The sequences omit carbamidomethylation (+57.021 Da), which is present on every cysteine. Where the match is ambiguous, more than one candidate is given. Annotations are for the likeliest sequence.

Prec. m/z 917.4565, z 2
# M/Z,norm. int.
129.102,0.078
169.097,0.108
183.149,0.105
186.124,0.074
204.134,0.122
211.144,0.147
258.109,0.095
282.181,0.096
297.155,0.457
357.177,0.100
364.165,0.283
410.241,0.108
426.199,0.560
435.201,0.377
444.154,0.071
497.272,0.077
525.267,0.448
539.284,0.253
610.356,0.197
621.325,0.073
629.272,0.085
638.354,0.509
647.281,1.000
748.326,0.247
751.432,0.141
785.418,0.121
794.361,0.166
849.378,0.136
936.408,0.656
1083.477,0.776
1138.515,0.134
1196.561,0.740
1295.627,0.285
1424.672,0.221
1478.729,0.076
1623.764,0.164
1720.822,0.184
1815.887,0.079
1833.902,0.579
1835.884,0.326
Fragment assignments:
204.134,y2
364.165,y3
435.201,y4
647.281,y6
748.326,y7
849.378,y8
936.408,y9
1083.477,y10
1196.561,y11
1295.627,y12
1424.672,y13
1623.764,y15
1720.822,y16
211.144,b2
282.181,b3
410.241,b4
539.284,b5
638.354,b6
751.432,b7
129.102,y1-H2O
186.124,y2-H2O
629.272,y6-H2O
621.325,b6-NH3
183.149,a2
610.356,a6
1833.902,parent
169.097,int PA
258.109,int QE
297.155,int PAQ
357.177,int QEV
426.199,int PAQE
444.154,int PDAC
525.267,int PAQEV
Suggested sequence: IPAQEVLFSTTPDACGK - near certain
Modified residues: only the fixed ones | Chemical formula: C80H128N20O27S | Error: +0.3 ppm | Bond coverage: 14 of 16 | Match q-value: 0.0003 | Neutral mass: 1832.898 Da | Order not shown by the fragments: P12-D13, G16-K17

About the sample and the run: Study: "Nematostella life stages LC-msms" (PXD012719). The sample under study is from Nematostella vectensis. Enzyme used for proteolysis: trypsin. Tandem mass spectra were obtained on Q Exactive. Peaks come from MaxQuant's processed lists, in which most multiply charged fragments are given as 1+.